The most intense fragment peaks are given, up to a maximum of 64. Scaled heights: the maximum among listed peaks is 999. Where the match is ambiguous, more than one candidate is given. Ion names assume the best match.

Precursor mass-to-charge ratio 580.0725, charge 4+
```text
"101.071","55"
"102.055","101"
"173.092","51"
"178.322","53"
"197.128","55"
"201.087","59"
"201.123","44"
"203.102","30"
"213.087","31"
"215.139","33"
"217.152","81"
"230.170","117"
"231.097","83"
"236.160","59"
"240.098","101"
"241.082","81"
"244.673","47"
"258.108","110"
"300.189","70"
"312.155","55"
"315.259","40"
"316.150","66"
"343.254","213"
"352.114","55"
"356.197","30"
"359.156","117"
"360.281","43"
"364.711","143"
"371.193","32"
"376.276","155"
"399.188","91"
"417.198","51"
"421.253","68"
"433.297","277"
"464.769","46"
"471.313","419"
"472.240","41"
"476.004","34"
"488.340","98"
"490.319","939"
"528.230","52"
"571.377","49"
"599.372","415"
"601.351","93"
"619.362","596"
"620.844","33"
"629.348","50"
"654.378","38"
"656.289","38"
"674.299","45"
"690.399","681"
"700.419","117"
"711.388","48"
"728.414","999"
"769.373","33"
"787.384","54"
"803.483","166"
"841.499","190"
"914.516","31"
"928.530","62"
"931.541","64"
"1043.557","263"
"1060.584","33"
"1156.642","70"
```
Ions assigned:
y1: 376.276
y2: 433.297
y2++: 217.152
y3: 490.319
y4: 619.362
y5: 690.399
y6: 803.483
y7: 931.541
y8: 1060.584
b1: 343.254
b2: 471.313
b3: 599.372
b4: 728.414
b5: 841.499
b6: 928.530
b7: 1043.557
b8: 1156.642
y4-H2O: 601.351
y7-NH3: 914.516
y10-NH3++: 629.348
b4-NH3: 711.388
a1: 315.259
a3: 571.377
a4: 700.419
int. AE-CO: 173.092
int. LT-H2O: 197.128
int. AE: 201.087
int. IS: 201.123
int. TE-CO: 203.102
int. TE-H2O: 213.087
int. LT: 215.139
int. TE: 231.097
int. QE-H2O: 240.098
int. QE: 258.108
int. ISD: 316.150
int. TEQ: 359.156
int. QEI: 371.193
int. SDLT: 417.198
int. LTEQ: 472.240
imm. Q: 101.071
imm. E: 102.055
intact tag: 230.170
Candidate peptides:
1) [TMT6plex]-LQQEISDLTEQIAEGGK[TMT6plex] (confidence 0.99)
Mods: a TMT 6/10/11-plex tag on the N-terminus and a TMT 6/10/11-plex tag on K17; Molecular formula: C94[13C]8H171N23[15N]2O35; Precursor mass error: +1.3 ppm; Bonds covered: 16 of 16; Residues the ladder does not order: none

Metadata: Organism of origin: Mus musculus. Sample details: strain: C57BL/6J; material: quadriceps muscle; extract: TiO2 phosphopeptide enrichment (acetyl-lysine flow-through); sex: male; mixed groups: young, aged, aged + Corylin, pooled reference. Digest: trypsin. The spectra were recorded on Orbitrap Fusion Lumos.